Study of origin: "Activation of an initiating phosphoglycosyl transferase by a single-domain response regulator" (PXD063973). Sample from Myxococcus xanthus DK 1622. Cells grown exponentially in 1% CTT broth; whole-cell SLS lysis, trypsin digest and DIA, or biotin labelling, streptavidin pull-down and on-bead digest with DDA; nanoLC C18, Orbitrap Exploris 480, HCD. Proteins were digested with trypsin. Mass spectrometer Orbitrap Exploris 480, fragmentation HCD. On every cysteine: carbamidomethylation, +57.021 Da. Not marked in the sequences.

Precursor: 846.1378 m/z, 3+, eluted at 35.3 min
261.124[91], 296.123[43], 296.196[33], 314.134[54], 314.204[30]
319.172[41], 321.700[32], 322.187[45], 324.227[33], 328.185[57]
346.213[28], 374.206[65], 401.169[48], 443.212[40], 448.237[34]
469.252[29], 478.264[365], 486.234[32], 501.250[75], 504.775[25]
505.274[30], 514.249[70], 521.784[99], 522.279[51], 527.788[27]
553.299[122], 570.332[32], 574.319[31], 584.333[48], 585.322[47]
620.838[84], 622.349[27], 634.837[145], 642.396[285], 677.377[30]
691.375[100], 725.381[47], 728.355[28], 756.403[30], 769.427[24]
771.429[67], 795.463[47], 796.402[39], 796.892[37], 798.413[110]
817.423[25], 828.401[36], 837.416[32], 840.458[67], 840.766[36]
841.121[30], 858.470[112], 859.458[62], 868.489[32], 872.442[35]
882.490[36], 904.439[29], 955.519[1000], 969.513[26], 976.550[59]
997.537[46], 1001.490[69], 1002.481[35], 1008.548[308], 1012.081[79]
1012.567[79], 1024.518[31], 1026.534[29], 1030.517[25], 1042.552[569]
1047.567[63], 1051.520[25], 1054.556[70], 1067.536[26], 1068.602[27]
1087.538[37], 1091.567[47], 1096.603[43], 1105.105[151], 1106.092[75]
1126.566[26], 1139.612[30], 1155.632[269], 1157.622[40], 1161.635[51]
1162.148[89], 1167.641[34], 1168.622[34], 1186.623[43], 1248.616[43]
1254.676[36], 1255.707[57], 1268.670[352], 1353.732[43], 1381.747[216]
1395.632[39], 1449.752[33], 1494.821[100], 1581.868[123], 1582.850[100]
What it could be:
* DVIDAAGRPLPYILSPSEPILGSR (prob. 90%)
Modifications: none | Elemental formula: C114H186N30O35 | Theoretical neutral mass: 2535.3697 Da | Precursor error: +8.6 ppm | Bonds covered: 17 of 23 | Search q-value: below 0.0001 | Protein's organism: Myxococcus xanthus
Ions assigned:
955.519: y9
1042.552: y10
478.264: y9²⁺
1268.670: b12
1008.548: b10
642.396: y6
1155.632: y11
1381.747: b13
1105.105: y21²⁺
634.837: b12²⁺
1581.868: b15
553.299: b11²⁺
858.470: y8
798.413: b8
691.375: b13²⁺
1494.821: b14
521.784: y10²⁺
261.124: int PY
1012.081: y19²⁺
514.249: b5
771.429: y7
840.458: parent-NH3³⁺
374.206: int LPY
976.550: y18²⁺
328.185: b3
314.134: int PSE
1161.635: y22²⁺
401.169: int SPSE
296.123: int PSE-H2O
1096.603: y21-NH3²⁺
319.172: y3
443.212: b4
448.237: b9²⁺
324.227: int PIL
321.700: y6²⁺
756.403: y14-NH3²⁺
505.274: b10²⁺ M+1
469.252: y9-H2O²⁺
504.775: b10²⁺